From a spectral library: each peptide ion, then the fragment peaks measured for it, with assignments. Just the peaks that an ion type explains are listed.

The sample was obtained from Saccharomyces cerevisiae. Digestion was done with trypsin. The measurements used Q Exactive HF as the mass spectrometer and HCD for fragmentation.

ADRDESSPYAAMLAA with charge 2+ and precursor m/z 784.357
-----
136.076, 37 (immonium Y)
161.091, 21 (y(2))
187.072, 9 (b(2))
332.160, 26 (int(PYA))
420.677, 39 (b(8)-H2O++)
429.681, 43 (b(8)++)
502.210, 9 (b(9)-H2O++)
511.215, 34 (b(9)++)
537.726, 21 (b(10)-H2O++)
546.732, 45 (b(10)++)
573.243, 8 (b(11)-H2O++)
582.255, 18 (b(11)++)
587.242, 14 (b(5))
674.271, 10 (b(6))
743.292, 38 (b(7)-H2O)
761.307, 44 (b(7))
1021.422, 41 (b(9))
1064.468, 20 (a(10))
1092.457, 42 (b(10))
1135.499, 58 (a(11))
1163.495, 100 (b(11))
1266.543, 58 (a(12))
1294.532, 37 (b(12))
-----
Match confidence: secure, 99%